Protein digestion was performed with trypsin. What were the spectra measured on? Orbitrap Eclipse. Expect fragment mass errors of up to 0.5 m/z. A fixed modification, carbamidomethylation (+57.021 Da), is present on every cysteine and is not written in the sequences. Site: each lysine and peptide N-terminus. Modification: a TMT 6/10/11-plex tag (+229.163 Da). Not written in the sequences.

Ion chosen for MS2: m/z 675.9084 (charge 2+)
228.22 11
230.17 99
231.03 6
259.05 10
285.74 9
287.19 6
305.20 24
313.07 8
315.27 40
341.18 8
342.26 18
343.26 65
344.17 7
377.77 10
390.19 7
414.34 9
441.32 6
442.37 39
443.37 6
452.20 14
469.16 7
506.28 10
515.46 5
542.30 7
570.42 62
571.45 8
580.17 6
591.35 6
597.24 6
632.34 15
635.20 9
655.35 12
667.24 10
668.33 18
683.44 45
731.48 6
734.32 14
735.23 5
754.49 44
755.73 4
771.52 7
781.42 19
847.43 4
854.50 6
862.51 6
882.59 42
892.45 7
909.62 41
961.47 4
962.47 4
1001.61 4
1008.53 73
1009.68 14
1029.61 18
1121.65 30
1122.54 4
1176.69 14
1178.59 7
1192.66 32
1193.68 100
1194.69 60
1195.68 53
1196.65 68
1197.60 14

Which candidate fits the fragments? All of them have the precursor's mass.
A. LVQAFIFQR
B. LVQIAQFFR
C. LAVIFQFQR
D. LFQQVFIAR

The answer is B, LVQIAQFFR.

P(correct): 99%
Assignments: 469.16 -> y3 +FFR | 597.24 -> y4 +Q | 668.33 -> y5 +A | 781.42 -> y6 +I | 909.62 -> y7 +Q | 1008.53 -> y8 +V | 343.26 -> b1 +L | 442.37 -> b2 +V | 570.42 -> b3 +Q | 683.44 -> b4 +I | 754.49 -> b5 +A | 882.59 -> b6 +Q | 1029.61 -> b7 +F | 1176.69 -> b8 +F | 305.20 -> y2-NH3 | 452.20 -> y3-NH3 | 892.45 -> y7-NH3 | 315.27 -> a1 | 414.34 -> a2 | 542.30 -> a3 | 854.50 -> a6 | 1001.61 -> a7 | 443.37 -> b2 isotope | 571.45 -> b3 isotope | 1009.68 -> y8 isotope